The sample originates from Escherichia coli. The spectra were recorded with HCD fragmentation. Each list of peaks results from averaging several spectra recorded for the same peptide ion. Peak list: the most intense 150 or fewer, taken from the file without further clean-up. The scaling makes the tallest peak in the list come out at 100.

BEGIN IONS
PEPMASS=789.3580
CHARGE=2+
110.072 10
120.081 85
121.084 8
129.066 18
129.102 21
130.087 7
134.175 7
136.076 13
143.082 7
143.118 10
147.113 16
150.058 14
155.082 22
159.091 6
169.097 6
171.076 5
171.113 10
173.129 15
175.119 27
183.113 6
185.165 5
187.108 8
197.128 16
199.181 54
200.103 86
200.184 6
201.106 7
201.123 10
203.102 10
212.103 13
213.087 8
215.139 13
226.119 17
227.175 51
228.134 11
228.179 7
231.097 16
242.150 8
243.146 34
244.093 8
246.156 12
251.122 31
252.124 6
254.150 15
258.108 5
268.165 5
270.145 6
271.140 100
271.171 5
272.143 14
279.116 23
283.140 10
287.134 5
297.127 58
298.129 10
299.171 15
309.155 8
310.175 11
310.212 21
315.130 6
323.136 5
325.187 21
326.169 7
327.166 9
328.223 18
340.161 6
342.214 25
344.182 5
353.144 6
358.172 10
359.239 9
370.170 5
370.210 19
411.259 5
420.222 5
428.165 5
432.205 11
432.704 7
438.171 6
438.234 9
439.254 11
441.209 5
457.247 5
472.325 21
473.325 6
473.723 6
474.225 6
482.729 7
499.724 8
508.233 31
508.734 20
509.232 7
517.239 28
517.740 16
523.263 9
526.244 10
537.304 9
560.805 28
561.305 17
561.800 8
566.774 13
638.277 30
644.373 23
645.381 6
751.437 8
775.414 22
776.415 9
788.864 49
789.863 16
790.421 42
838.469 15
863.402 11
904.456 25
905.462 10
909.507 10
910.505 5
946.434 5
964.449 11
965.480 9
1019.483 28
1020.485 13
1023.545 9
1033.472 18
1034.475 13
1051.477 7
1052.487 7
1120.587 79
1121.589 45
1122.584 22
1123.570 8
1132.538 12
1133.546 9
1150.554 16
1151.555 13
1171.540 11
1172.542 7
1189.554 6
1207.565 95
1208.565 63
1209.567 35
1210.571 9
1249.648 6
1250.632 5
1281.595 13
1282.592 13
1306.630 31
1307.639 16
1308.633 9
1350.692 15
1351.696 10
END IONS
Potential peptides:
1. SIGHQDPGATSVMFM 99%
Molecular formula: C67H104N18O22S2 | Matched intensity: 22% | Bonds covered: 8 of 14 | Residues whose order the peaks leave open: S1-I2, G3-Q5, D6-A9
Peaks accounted for: 120.081 -> imm. F, 297.127 -> y2, 517.239 -> b11-H2O²⁺, 279.116 -> y2-H2O, 1033.472 -> b11-H2O, 226.119 -> int PGA, 1150.554 -> b12, 517.740 -> b11-H2O²⁺ 13C, 173.129 -> a2, 150.058 -> y1, 1282.592 -> b13 13C, 566.774 -> b12-H2O²⁺, 1034.475 -> b11-H2O 13C, 1151.555 -> b12 13C, 1281.595 -> b13, 1132.538 -> b12-H2O, 863.402 -> b9, 432.205 -> b9²⁺, 964.449 -> b10, 110.072 -> imm. H, 526.244 -> b11²⁺, 298.129 -> y2 13C, 201.123 -> b2, 523.263 -> b5, 327.166 -> int PGAT, 1133.546 -> b12-H2O 13C, 121.084 -> imm. F 13C, 482.729 -> b10²⁺, 509.232 -> y4-H2O, 432.704 -> b9²⁺ 13C, 1052.487 -> b11 13C, 1051.477 -> b11, 438.171 -> int GHQD, 474.225 -> b10-H2O²⁺ 13C, 183.113 -> b2-H2O, 473.723 -> b10-H2O²⁺, 946.434 -> b10-H2O, 428.165 -> y3